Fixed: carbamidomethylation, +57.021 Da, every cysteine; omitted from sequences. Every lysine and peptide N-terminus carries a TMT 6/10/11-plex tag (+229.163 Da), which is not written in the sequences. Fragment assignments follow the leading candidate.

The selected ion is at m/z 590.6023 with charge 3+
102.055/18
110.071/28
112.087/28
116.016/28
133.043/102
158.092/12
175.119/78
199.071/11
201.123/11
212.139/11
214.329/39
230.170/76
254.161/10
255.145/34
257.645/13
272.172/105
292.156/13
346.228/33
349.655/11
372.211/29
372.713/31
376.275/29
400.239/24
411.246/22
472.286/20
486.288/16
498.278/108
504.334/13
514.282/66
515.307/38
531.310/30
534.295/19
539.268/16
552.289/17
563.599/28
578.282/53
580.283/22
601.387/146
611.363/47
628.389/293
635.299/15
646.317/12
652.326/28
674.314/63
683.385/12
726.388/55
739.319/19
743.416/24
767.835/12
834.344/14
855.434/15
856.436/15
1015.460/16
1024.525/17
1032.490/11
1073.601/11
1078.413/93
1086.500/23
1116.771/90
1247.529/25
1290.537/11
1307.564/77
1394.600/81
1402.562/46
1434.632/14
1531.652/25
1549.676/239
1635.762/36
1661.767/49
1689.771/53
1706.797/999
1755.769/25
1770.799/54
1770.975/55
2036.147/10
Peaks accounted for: 175.119 y1, 272.172 y2, 515.307 y4, 628.389 y5, 743.416 y6, 372.211 y6++, 1032.490 y8, 578.282 b3, 158.092 y1-NH3, 254.161 y2-H2O, 255.145 y2-NH3, 411.246 y3-NH3, 498.278 y4-NH3, 611.363 y5-NH3, 726.388 y6-NH3, 855.434 y7-NH3, 1015.460 y8-NH3, 400.239 b2-CH4SO, 514.282 b3-CH4SO, 674.314 b4-CH4SO, 834.344 b5-CH4SO, 1078.413 b7-CH4SO, 1434.632 b10-CH4SO, 102.055 imm E, 112.087 imm R-NH3, 133.043 imm C(cam), 230.170 tag ion, 856.436 y7-NH3 isotope
Ranking: {"M[Oxidation]SNCCEDISRPR": 0.99}
PTMs: oxidation on M1; Elemental formula: C65[13C]4H117N22[15N]O25S3; Share of listed intensity explained: 36%; Neutral mass: 1768.785 Da; Stretches of unproven order: M1-N3, C5-E6, S9-R10

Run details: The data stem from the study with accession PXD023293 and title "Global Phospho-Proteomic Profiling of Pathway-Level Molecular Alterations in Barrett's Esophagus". Sample origin: Homo sapiens. Recorded for this sample: material: esophageal biopsy; multiplexed: Barrett's esophagus, paired adjacent normal and non-Barrett's control biopsies. Digestion enzyme: trypsin. Analysis was carried out on Q Exactive HF-X. Note that fragments of known charge are reported as if singly charged.